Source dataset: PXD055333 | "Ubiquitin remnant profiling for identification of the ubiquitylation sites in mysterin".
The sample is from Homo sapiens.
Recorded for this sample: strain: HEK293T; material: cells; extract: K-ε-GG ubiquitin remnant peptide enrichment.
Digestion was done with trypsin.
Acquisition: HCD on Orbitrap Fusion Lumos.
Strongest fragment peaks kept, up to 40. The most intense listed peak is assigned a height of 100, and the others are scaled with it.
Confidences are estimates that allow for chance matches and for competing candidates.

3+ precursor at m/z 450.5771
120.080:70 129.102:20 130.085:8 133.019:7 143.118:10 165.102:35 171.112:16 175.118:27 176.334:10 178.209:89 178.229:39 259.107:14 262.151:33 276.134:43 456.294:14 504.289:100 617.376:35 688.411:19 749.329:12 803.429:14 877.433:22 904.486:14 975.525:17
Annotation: y1 +R at 175.118; y2 +S at 262.151; y3 +K[+114.0429] at 504.289; y4 +L at 617.376; y5 +A at 688.411; y6 +D at 803.429; y7 +T at 904.486; y8 +A at 975.525; b2 +FQ at 276.134; b2-17 at 259.107; internal VA-28 at 143.118; internal VA at 171.112; Imm-F at 120.080
Candidate sequences:
1. FQVATDALK[+114.0429]SR [0.99]
Monoisotopic mass: 1348.7099 Da; Error: -0.3 ppm; Bond coverage: 9 of 10; Measured neutral mass: 1348.709 Da